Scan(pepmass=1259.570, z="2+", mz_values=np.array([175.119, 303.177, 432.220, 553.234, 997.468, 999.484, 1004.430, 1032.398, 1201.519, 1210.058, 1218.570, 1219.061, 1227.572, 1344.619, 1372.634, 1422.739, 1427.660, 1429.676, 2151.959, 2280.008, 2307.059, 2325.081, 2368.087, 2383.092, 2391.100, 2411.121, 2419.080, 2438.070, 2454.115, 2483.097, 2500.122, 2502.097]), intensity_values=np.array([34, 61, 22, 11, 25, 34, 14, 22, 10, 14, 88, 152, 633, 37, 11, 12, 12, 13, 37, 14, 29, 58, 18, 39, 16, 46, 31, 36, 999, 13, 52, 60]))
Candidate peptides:
1. EQQNAFYEILNM(ox)PNLNEEQR with a sodium ion in place of a proton (+21.982 Da) (unlocalised): 40%
Observed mass: 2517.125 Da
Marked peaks:
175.119  y1
303.177  y2
432.220  y3
553.234  b5-H2O
999.484  y8
1032.398  b8
1227.572  precursor-CH4SO²⁺
1422.739  y12-CH4SO
2151.959  b18-CH4SO
2280.008  b19-CH4SO
2325.081  y19-CH4SO

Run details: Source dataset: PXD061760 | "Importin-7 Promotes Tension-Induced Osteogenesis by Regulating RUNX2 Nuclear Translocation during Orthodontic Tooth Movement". The biological source of the sample is Rattus norvegicus. Sample details: material: bone marrow mesenchymal stem cells (lysate); pull-down: IgG control; extract: immunoprecipitate. Digestion protease: trypsin. Measured on Q Exactive. Peaks come from MaxQuant's processed lists, in which most multiply charged fragments are given as 1+.